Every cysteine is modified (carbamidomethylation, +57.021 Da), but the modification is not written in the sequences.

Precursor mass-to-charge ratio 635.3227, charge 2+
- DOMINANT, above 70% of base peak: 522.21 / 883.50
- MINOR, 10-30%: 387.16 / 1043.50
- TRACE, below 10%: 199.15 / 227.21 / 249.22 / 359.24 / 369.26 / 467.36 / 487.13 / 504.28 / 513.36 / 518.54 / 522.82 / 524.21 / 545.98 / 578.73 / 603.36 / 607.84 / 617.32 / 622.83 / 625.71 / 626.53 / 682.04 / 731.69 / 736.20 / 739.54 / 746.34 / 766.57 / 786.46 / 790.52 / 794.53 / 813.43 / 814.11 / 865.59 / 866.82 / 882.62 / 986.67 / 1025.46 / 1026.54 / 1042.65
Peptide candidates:
- LLCPFDGPNTK(+8)	secure, 99%
Neutral mass: 1268.631 Da
Residues the ladder does not order: P4-D6, P8-K11
Peak identities:
m/z 467.36: y(4)
m/z 524.21: y(5)
m/z 883.50: y(8)
m/z 1043.50: y(9)
m/z 522.21: y(9)++
m/z 578.73: y(10)++
m/z 227.21: b(2)
m/z 387.16: b(3)
m/z 746.34: b(6)
m/z 865.59: y(8)-H2O
m/z 513.36: y(9)-H2O++
m/z 369.26: b(3)-H2O
m/z 359.24: a(3)
m/z 603.36: a(5)

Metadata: The sample is from Staphylococcus aureus subsp. aureus str. Newman. The sample: strain: Newman; material: cells; medium: chemically defined medium without methionine; treatment: methionine addition after methionine deprivation; dose: 10 mM methionine. Cleaved with trypsin. Fragment masses are of low resolution, good to about 0.5 m/z.